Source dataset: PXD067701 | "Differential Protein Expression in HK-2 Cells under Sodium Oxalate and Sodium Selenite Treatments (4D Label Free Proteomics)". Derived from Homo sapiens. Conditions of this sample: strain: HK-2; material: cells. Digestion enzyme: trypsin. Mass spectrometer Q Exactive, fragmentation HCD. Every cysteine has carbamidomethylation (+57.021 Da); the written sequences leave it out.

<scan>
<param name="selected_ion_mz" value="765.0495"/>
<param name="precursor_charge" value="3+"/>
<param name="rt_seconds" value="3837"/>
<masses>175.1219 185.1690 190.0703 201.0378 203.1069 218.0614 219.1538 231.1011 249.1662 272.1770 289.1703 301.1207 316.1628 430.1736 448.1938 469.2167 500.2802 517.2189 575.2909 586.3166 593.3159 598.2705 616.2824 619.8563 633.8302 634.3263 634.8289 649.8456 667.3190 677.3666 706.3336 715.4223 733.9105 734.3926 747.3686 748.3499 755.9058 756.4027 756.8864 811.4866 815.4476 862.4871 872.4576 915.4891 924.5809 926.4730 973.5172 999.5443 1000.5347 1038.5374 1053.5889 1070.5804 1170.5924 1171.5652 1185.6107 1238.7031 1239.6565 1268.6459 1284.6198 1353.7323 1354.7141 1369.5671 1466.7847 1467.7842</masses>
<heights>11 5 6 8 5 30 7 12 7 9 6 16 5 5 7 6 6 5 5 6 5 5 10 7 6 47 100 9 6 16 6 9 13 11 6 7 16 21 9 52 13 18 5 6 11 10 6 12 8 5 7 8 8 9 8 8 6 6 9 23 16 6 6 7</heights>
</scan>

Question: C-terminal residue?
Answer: Residue: arginine (R).

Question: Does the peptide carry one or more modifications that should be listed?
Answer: Yes. To report: deamidation on N9.

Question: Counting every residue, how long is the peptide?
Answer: Its length is 20 residues.

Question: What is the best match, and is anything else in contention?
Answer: GCMDSIYLN[Deamidated]GQELPLNSKPR
Estimated probability: 0.99

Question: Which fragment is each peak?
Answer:
ion	m/z
y7	811.4866
b2	218.0614
y12	1353.7323
int N[Deamidated]GQ	301.1207
y12++	677.3666
y13++	733.9105
y14++	815.4476
y1	175.1219
y8	924.5809
y2	272.1770
y11	1238.7031
y11++	619.8563
y13 13C	1467.7842
y16++	915.4891
b12	1369.5671
y13	1466.7847
a2	190.0703
y18++	1038.5374

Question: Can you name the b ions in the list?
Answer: b2 and b12.

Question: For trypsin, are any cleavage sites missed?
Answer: Zero missed sites.